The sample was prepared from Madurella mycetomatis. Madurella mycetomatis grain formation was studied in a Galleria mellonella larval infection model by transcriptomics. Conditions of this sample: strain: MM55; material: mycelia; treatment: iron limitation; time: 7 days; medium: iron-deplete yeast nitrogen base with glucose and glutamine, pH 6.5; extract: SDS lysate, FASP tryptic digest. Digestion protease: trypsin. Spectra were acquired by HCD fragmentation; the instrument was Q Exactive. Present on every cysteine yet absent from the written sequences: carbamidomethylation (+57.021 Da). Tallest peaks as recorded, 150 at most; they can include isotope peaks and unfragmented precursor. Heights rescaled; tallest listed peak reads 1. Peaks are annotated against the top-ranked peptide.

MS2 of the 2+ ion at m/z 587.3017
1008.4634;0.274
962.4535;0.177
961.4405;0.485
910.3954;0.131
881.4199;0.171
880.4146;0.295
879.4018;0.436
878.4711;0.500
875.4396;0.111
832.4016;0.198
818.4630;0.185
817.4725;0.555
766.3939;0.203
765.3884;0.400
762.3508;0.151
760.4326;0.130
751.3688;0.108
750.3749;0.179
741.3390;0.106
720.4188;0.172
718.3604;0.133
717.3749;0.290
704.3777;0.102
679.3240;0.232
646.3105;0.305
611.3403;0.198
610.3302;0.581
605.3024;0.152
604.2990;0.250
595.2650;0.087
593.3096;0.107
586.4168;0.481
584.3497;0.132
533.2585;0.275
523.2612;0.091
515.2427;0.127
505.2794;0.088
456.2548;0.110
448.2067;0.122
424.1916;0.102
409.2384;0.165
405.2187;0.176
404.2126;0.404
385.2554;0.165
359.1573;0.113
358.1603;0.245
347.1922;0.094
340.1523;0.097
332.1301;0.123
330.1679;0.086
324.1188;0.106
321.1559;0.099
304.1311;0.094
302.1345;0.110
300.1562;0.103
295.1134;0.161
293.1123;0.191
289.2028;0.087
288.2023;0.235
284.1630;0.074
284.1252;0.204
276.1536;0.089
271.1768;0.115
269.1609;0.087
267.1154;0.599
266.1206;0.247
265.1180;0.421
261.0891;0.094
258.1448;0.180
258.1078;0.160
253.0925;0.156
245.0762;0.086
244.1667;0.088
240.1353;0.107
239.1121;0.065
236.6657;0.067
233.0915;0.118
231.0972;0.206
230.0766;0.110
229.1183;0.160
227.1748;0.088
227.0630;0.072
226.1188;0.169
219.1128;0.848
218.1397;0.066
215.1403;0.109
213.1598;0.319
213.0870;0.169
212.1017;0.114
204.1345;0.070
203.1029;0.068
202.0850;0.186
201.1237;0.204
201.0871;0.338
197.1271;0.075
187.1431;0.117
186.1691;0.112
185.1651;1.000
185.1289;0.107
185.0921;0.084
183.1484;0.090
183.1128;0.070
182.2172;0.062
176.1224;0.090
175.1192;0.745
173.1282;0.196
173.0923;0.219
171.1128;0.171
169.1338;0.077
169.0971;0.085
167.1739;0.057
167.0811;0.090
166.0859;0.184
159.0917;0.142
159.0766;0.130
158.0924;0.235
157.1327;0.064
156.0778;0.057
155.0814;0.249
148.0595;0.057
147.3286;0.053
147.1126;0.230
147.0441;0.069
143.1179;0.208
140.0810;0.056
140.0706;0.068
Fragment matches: 147.11 (y1); 276.15 (y2); 347.19 (y3); 404.21 (y4); 533.26 (y5); 604.30 (y6); 717.37 (y7); 832.40 (y8); 961.44 (y9); 213.16 (b2); 258.14 (y2-H2O); 330.17 (y3-NH3); 515.24 (y5-H2O); 185.17 (a2); 258.11 (internal AEG); 300.16 (internal DLA); 340.15 (internal IED-H2O); 358.16 (internal IED); 186.17 (a2 13C); 405.22 (y4 13C); 605.30 (y6 13C)
Ranking:
#1 VIEDLAEGAEK | near certain
Modified residues: none
Mass error: -3.1 ppm
Backbone bonds with an ion: 9 of 10
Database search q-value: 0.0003
Protein match: Eukaryotic translation initiation factor 2A (MMYC01_201328, A0A175WFX9)
Precursor neutral mass: 1172.589 Da
Order not fixed by the main ion series: V1-I2